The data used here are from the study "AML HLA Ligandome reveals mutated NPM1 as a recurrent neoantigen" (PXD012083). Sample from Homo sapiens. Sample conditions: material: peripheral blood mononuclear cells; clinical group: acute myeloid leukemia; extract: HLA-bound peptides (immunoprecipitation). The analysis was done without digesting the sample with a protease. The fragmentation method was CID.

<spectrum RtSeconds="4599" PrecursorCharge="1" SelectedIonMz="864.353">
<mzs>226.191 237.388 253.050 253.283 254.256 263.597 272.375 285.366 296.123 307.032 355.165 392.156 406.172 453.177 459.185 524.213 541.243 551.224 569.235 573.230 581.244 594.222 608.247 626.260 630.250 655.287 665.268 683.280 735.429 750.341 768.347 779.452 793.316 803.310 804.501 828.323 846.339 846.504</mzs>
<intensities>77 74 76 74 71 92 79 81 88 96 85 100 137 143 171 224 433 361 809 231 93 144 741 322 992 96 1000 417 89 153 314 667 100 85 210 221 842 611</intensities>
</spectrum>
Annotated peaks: {"296.12": "y3 +GGY", "459.19": "y4 +Y", "573.23": "y6 +GG", "630.25": "y7 +G", "793.32": "y8 +Y", "406.17": "b5", "569.24": "b6 +Y", "626.26": "b7 +G", "683.28": "b8 +G", "551.22": "b6-18", "608.25": "b7-18", "665.27": "b8-18", "541.24": "a6", "655.29": "a8", "846.34": "precursor-18"}
Peptide candidates:
1. AYGGGYGGY, 99%
PTMs: none; Formula: C40H49N9O13; Cleavages seen: 7 of 8; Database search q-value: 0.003; Order not shown by the fragments: none